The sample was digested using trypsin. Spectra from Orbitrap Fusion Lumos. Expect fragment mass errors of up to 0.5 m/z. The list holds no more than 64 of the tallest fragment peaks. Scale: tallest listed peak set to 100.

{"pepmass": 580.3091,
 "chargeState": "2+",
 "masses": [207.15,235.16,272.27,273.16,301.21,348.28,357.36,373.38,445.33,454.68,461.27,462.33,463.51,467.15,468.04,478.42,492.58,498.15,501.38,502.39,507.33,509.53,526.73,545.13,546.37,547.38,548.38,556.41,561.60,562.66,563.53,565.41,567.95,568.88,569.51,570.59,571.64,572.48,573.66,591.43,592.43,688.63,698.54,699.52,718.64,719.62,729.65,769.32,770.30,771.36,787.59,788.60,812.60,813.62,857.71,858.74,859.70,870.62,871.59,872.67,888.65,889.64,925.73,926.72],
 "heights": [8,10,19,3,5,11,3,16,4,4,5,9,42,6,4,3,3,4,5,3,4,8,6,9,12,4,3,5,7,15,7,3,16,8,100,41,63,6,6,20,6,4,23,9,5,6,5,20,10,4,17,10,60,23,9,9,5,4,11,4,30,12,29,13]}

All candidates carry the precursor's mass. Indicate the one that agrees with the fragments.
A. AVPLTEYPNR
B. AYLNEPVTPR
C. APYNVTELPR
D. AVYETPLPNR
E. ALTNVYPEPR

Result: B, AYLNEPVTPR. Match counts for b and y ions: 2 for A, 15 for B, 4 for C, 3 for D and 4 for E.

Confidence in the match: 99%
Fragment matches:
b2 235.16
y2 272.27
b3 348.28
y3 373.38
b4-NH3 445.33
b4 462.33
y8++ 463.51
y9++ 545.13
y5 569.51
y5 iso1 570.59
precursor-H2O++ 571.64
b5 591.43
b5 iso1 592.43
y6 698.54
y6 iso1 699.52
b7 787.59
b7 iso1 788.60
y7 812.60
y7 iso1 813.62
b8-H2O 870.62
b8-NH3 871.59
b8-NH3 iso1 872.67
b8 888.65
b8 iso1 889.64
y8 925.73
y8 iso1 926.72